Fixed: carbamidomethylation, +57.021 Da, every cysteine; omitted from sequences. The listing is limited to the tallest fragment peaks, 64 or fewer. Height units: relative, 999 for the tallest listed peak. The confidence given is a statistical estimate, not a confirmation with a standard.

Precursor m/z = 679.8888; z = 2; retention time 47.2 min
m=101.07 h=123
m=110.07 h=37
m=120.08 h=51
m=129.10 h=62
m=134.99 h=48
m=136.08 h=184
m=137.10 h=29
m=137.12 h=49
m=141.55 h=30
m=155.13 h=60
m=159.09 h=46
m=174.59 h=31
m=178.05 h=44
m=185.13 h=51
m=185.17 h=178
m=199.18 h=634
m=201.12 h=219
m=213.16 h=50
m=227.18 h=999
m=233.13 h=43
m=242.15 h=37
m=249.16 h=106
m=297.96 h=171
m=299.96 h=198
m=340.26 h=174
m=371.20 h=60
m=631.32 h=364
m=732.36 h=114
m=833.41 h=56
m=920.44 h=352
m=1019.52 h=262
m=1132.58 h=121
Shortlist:
1. LLIVSTTPYSEK[Label:13C(6)15N(2)] | 0.99
Intensity explained: 71%
Measured neutral mass: 1357.763 Da
Peak assignments: 136.08 is Y immonium; 137.12 is y1-H2O; 155.13 is y1; 185.17 is IV-CO internal; 199.18 is a2; 213.16 is IV internal; 227.18 is b2; 340.26 is b3; 371.20 is y3; 631.32 is y5; 732.36 is y6; 833.41 is y7; 920.44 is y8; 1019.52 is y9

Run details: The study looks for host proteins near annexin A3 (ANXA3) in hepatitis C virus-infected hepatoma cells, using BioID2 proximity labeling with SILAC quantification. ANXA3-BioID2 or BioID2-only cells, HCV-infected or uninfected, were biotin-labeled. Experimental condition: organism: Homo sapiens; hepatitis C virus; strain: Huh7.5; material: cell lysate streptavidin pull-down; extract: biotinylated proteins, streptavidin enrichment, in-gel trypsin digest. Peptides were produced with trypsin as the protease. Fragmentation by HCD; spectra measured on Q Exactive.